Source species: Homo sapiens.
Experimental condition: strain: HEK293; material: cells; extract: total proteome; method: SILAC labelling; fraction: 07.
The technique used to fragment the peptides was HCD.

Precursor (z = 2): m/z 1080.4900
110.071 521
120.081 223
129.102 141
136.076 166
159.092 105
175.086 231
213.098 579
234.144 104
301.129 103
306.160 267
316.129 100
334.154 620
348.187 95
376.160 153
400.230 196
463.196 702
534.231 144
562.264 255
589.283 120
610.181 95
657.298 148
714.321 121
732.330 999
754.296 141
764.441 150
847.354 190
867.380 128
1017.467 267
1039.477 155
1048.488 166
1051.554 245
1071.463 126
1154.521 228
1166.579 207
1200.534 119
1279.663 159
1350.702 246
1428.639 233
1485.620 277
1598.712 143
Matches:
1) FWEVISDEHGIDPTGTYHG (near certain, 99%)
Mods: none
Molecular formula: C98H134N24O32
Theoretical neutral mass: 2158.9596 Da
Mass error: +2.7 ppm
Intensity explained: 71%
Backbone bonds with an ion: 12 of 18
Ion assignments:
110.071 521 immonium H
120.081 223 immonium F
129.102 141 ?
136.076 166 immonium Y
159.092 105 immonium W
175.086 231 ?
213.098 579 y2+
234.144 104 ?
301.129 103 internal YH
306.160 267 a2+
316.129 100 internal WE
334.154 620 b2+
348.187 95 ?
376.160 153 y3+
400.230 196 ?
463.196 702 b3+
534.231 144 y5+
562.264 255 b4+
589.283 120 ?
610.181 95 ?
657.298 148 internal PTGTYH
714.321 121 y7-H2O+
732.330 999 y7+
754.296 141 ?
764.441 150 ?
847.354 190 y8+
867.380 128 ?
1017.467 267 y10+
1039.477 155 ?
1048.488 166 ?
1051.554 245 ?
1071.463 126 ?
1154.521 228 y11+
1166.579 207 ?
1200.534 119 b10+
1279.663 159 ?
1350.702 246 ?
1428.639 233 b12+
1485.620 277 y14+
1598.712 143 y15+